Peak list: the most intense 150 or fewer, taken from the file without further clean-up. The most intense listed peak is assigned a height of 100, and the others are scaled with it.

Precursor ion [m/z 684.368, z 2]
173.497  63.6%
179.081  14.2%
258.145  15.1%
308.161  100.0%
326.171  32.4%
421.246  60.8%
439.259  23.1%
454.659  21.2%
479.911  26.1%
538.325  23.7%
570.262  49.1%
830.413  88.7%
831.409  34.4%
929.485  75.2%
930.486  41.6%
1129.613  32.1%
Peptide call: (+27.99)-LPSLVFLYMEK
P(correct): 90%
PTMs: formylation on the N-terminus
Molecular formula: C66H102N12O17S
Bonds covered: 5 of 10
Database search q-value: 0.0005
From protein: Proline and arginine rich end leucine rich repeat protein (PRELP, A0A8D0N186)
Location: 191-201
Taxon: Sus scrofa
Precursor neutral mass: 1366.721 Da
Residues the ladder does not order: L1-P2, F6-L7, Y8-K11
Annotated peaks:
y(2)-H2O: 258.145
b(3)-H2O: 308.161
b(3): 326.171
b(4)-H2O: 421.246
b(4): 439.259
b(5): 538.325
y(4): 570.262
y(6): 830.413
y(6) M+1: 831.409
y(7): 929.485
y(7) M+1: 930.486
y(9): 1129.613

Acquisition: This sample is of Sus scrofa origin. Conditions of this sample: material: vocal fold; treatment: decellularized. Protease used: trypsin. Instrument used: Orbitrap Fusion.